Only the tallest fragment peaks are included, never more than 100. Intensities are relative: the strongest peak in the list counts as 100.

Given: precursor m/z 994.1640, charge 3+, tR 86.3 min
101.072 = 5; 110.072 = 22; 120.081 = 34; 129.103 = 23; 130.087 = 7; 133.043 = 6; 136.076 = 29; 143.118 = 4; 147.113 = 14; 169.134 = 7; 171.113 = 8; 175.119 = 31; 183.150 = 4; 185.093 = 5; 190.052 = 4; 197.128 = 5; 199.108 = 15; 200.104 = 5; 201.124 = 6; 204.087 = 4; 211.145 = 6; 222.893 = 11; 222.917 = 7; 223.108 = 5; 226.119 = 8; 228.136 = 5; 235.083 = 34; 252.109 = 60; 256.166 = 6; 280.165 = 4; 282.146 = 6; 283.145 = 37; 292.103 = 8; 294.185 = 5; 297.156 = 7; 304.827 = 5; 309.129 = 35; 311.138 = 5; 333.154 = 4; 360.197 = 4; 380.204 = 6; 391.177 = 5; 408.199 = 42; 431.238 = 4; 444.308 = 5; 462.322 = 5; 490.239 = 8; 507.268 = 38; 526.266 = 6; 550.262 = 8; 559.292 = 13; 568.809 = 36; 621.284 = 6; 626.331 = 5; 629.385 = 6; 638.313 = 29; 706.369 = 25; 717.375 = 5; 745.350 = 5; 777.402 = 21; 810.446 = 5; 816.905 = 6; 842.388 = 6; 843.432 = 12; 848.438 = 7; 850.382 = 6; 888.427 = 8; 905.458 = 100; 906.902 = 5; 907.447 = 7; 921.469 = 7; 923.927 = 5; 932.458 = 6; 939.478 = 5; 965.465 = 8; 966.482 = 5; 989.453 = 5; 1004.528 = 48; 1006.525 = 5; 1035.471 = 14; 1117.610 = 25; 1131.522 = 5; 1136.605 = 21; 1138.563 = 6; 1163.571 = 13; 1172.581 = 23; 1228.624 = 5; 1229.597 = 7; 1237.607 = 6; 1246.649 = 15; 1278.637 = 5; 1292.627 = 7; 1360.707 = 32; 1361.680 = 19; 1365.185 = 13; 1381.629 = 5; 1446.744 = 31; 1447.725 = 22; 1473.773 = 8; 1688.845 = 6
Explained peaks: {"175.119": "y1", "360.197": "y3", "431.238": "y4", "559.292": "y6", "706.369": "y7", "777.402": "y8", "848.438": "y9", "905.458": "y10", "1004.528": "y11", "1117.610": "y12", "1246.649": "y13", "1360.707": "y14", "1473.773": "y15", "1688.845": "y17", "1237.607": "y24²⁺", "1365.185": "y27²⁺", "252.109": "b2", "309.129": "b3", "408.199": "b4", "507.268": "b5", "638.313": "b6", "850.382": "b8", "1035.471": "b10", "1163.571": "b11", "1292.627": "b12", "888.427": "y10-NH3", "1228.624": "y24-H2O²⁺", "1278.637": "y25-NH3²⁺", "235.083": "b2-NH3", "292.103": "b3-NH3", "391.177": "b4-NH3", "490.239": "b5-NH3", "621.284": "b6-NH3", "745.350": "b14-H2O²⁺", "923.927": "b17-NH3²⁺", "380.204": "a4", "200.104": "internal GAA", "228.136": "internal LN", "256.166": "internal GVV", "526.266": "internal PDANK", "101.072": "immonium Q", "110.072": "immonium H", "120.081": "immonium F"}
Proposed peptide: NHGVVMPDANKENTLNQ(+0.98)LVGAAFGAAGQR
Certainty: 80%
Next best: NHGVVMPDANKENTLN(+0.98)QLVGAAFGAAGQR (15%)
Protein match: Methylmalonate-semialdehyde/malonate-semialdehyde dehydrogenase [acylating], mitochondrial (ALDH6A1, Q02252) | Location: 288-316 | Species: Homo sapiens | Neutral mass: 2979.470 Da

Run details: Species: Homo sapiens. Experimental condition: material: liver tissue; method: LC-MS/MS, Q Exactive HF. Digestion protease: trypsin. Peptides were fragmented with HCD.